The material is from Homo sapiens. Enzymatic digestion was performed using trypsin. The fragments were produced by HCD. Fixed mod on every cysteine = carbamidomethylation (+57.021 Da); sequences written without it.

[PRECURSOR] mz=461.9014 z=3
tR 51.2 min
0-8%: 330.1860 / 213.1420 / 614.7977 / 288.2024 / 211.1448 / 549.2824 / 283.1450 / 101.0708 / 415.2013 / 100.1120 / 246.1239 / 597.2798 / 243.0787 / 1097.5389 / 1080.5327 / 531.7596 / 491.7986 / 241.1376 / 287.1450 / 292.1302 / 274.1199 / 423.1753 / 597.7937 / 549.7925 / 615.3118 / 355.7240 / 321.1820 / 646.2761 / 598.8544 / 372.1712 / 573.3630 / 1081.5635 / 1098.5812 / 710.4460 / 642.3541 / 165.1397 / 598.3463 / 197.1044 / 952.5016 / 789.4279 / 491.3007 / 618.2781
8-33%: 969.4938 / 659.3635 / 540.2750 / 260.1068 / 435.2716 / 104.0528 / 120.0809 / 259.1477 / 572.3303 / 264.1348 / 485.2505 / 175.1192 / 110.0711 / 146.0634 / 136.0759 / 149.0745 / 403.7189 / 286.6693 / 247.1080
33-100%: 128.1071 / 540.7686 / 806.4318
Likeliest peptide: (ac)-IMQYFSHFIR
Confidence: very strong
Other possibilities: nothing close
PTMs: acetylation on the N-terminus; Monoisotopic mass: 1382.6805 Da; Share of listed intensity explained: 79%; Bonds covered: 9 of 9; From protein: Thyroglobulin (TG, P01266); Neutral mass: 1382.682 Da; Order not shown by the fragments: none
What each peak is: 101.07 = immonium Q, 104.05 = immonium M, 110.07 = immonium H, 120.08 = immonium F, 128.11 = a1, 136.08 = immonium Y, 175.12 = y1, 259.15 = a2, 260.11 = MQ internal, 264.13 = QY-CO internal, 286.67 = y4++, 287.15 = b2, 288.20 = y2, 292.13 = QY internal, 321.18 = y5-H2O++, 330.19 = y5++, 403.72 = y6++, 415.20 = b3, 435.27 = y3, 485.25 = y7++, 540.28 = y8-H2O++, 540.77 = y8-NH3++, 549.28 = y8++, 572.33 = y4, 614.80 = y9++, 659.36 = y5, 806.43 = y6, 969.49 = y7, 1080.53 = y8-NH3